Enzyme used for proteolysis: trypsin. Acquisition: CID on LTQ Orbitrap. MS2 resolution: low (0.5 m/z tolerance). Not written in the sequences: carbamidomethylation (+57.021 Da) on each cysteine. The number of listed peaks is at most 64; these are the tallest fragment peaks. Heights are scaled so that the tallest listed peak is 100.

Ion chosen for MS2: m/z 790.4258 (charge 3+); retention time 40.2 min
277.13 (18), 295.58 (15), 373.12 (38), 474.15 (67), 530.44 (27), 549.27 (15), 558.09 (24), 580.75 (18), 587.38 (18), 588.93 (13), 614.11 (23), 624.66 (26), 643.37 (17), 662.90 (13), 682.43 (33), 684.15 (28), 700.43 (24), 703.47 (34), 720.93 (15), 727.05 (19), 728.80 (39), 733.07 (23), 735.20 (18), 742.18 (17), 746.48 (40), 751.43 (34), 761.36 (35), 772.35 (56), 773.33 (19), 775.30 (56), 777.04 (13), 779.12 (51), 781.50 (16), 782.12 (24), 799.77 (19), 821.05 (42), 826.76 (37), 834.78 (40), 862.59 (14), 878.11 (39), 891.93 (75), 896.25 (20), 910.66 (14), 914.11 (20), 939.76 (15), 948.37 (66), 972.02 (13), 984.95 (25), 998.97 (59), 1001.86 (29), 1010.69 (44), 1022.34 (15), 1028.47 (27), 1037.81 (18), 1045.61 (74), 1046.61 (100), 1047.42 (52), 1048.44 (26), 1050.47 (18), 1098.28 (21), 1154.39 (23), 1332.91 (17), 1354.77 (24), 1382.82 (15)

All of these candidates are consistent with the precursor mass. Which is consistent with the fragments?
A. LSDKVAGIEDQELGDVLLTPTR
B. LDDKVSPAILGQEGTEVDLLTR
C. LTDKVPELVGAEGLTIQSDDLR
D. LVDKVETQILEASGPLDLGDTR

Candidate A, LSDKVAGIEDQELGDVLLTPTR. Ion matches (b and y): 17 for A, 7 for B, 5 for C and 5 for D.

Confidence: 99%
Marked peaks: 891.93 (b17^2); 474.15 (y4); 948.37 (b18^2); 998.97 (b19^2); 728.80 (y13^2 or b14^2); 878.11 (y16^2); 373.12 (y3); 1028.47 (b10); 700.43 (y6); 614.11 (b6); 1098.28 (b21^2); 914.11 (y17^2); 587.38 (y5); 643.37 (b12^2 or a7); 781.50 (y7-18); 777.04 (b15-18^2)